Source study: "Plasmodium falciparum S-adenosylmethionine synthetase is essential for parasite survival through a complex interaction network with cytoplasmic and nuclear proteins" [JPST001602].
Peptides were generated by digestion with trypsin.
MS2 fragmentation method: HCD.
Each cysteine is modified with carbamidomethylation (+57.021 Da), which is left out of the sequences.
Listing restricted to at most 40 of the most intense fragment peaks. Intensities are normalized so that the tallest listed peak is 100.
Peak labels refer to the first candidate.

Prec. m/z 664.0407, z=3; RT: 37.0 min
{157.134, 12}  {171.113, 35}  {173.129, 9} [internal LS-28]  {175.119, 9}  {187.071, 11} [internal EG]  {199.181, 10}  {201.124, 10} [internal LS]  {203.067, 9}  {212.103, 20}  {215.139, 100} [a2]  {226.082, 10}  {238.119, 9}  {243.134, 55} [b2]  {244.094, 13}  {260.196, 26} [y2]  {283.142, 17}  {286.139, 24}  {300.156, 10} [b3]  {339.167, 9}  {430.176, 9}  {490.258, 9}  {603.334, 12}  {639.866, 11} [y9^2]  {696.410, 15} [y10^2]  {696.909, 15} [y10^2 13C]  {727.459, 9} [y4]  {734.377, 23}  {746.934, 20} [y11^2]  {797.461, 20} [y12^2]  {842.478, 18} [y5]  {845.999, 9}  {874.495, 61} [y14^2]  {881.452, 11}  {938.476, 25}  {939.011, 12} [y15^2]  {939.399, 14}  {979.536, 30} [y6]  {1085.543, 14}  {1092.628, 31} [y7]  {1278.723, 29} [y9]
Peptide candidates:
1. LEGPTTLSVLHDK[Biotin]ILK | very likely
2. LEGPTTLSVLHDKILK[Biotin] | long shot
Positional isomers that this scan does not fully resolve.
Molecular formula: C90H152N22O26S
Precursor error: +1.7 ppm
Explained intensity: 62%
Bond coverage: 12 of 15
Residues whose order the peaks leave open: S8-V9, K13-I14, L15-K16